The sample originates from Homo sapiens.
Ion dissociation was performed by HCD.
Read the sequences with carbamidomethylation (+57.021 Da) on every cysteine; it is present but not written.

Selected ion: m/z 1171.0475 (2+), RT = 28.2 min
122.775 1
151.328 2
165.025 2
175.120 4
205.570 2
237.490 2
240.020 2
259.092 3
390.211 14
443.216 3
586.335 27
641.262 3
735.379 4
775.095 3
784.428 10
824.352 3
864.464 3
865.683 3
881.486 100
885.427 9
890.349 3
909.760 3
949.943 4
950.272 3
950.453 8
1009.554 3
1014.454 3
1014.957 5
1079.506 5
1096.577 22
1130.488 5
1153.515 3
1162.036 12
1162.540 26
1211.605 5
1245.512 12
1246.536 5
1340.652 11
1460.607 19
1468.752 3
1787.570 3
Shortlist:
* LAEEEGEDKEDSQPPTPVSQR: secure
Calculated mass: 2340.0717 Da | Precursor mass error: +3.7 ppm | Source protein: Zinc finger protein ubi-d4 (DPF2, Q92785) | Observed mass: 2340.080 Da | Stretches of unproven order: L1-E3, G6-D8, P15-T16, P17-V18, S19-Q20
Explained peaks: 175.120 [y(1)] | 259.092 [internal EE] | 390.211 [y(3)] | 443.216 [b(4)] | 586.335 [y(5)] | 784.428 [y(7)] | 864.464 [y(8)-NH3] | 881.486 [y(8)] | 885.427 [y(16)²⁺] | 949.943 [y(17)²⁺] | 950.453 [y(17)²⁺ 13C] | 1009.554 [y(9)] | 1014.454 [y(18)²⁺] | 1014.957 [y(18)²⁺ 13C] | 1096.577 [y(10)] | 1130.488 [b(10)] | 1162.036 [p-H2O²⁺] | 1162.540 [p-NH3²⁺] | 1211.605 [y(11)] | 1245.512 [b(11)] | 1340.652 [y(12)] | 1460.607 [b(13)] | 1468.752 [y(13)]